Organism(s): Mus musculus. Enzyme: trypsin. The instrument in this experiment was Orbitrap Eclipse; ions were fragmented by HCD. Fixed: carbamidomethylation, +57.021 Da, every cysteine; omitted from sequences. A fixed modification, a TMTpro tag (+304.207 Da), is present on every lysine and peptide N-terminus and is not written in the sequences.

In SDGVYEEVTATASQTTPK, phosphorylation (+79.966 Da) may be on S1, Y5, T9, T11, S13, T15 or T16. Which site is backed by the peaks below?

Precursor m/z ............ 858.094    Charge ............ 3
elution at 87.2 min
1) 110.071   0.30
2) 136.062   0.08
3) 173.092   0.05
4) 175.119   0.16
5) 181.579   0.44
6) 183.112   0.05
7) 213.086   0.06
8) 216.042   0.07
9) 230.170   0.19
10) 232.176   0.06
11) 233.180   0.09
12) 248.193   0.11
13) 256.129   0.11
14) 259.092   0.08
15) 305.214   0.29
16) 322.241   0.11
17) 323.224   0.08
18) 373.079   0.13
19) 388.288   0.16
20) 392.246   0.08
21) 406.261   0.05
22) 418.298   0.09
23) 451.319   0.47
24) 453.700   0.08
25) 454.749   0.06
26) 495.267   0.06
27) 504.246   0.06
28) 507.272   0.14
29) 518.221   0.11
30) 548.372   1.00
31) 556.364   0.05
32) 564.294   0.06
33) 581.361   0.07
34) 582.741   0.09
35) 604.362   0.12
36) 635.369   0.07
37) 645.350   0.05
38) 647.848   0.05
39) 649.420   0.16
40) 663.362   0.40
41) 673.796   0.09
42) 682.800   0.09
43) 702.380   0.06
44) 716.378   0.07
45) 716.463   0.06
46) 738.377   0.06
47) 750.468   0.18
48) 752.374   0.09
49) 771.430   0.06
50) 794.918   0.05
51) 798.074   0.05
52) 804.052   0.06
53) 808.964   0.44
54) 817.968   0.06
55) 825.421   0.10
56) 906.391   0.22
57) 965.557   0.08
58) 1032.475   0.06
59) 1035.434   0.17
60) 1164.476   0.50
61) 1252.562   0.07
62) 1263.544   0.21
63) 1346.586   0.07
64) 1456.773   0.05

It is on Y5, making the peptide SDGVY[Phospho]EEVTATASQTTPK. With the modification on Y5 there is a fit to b(1) at 392.246, b(2) at 507.272 and b(4) at 663.362; with it on S1 there is not. b(5) at 906.391, b(7) at 1164.476 and b(8) at 1263.544 will fit Y5 but will not fit T9. A modification at Y5 accounts for b(5) at 906.391, b(7) at 1164.476 and b(8) at 1263.544, whereas one at T11 does not.

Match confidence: 99%
Marked peaks: 548.372 is y(2), 1164.476 is b(7), 451.319 is y(1), 663.362 is b(4), 305.214 is cleaved tag, 906.391 is b(5), 1263.544 is b(8), 750.468 is y(4), 1035.434 is b(6), 649.420 is y(3), 507.272 is b(2), 373.079 is internal Y[Phospho]E, 965.557 is y(6), 259.092 is internal EE, 392.246 is b(1), 635.369 is a(4), 1346.586 is b(9)-H2O, 216.042 is imm(Y(ph)), 564.294 is b(3), 173.092 is internal TA, 645.350 is b(4)-H2O